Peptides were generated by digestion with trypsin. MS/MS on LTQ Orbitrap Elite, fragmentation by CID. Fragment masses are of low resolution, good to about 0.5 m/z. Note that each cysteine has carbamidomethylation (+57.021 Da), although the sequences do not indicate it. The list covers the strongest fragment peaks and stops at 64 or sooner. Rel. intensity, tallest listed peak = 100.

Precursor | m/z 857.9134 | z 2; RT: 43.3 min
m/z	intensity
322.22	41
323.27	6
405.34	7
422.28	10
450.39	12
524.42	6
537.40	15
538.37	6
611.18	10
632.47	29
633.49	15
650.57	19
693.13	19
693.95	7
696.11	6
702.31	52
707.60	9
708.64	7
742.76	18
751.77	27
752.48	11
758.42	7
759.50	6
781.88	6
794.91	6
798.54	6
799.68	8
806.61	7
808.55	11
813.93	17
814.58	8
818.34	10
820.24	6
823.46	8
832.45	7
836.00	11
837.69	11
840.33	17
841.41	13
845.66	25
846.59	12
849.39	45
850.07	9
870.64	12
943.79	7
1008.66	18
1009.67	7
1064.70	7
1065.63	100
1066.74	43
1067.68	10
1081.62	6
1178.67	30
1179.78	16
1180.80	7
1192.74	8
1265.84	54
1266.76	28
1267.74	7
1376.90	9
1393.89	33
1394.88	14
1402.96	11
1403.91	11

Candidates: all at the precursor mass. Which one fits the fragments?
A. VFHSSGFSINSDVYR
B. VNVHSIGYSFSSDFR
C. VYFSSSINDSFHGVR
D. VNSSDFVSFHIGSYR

Answer: B
Ion matches (b and y): 3 for A, 20 for B, 3 for C and 6 for D.

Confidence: confident
What each peak is:
322.22 y2
524.42 y4
758.42 y6
845.66 y7
1008.66 y8
1065.63 y9
1178.67 y10
1265.84 y11
702.31 y12++
751.77 y13++
808.55 y14++
450.39 b4
537.40 b5
650.57 b6
707.60 b7
870.64 b8
1393.89 b13
693.13 y12-H2O++
742.76 y13-H2O++
799.68 y14-H2O++
632.47 b6-H2O
849.39 p-H2O++
538.37 b5 isotope
846.59 y7 isotope
1009.67 y8 isotope
1066.74 y9 isotope
1179.78 y10 isotope
1266.76 y11 isotope
1394.88 b13 isotope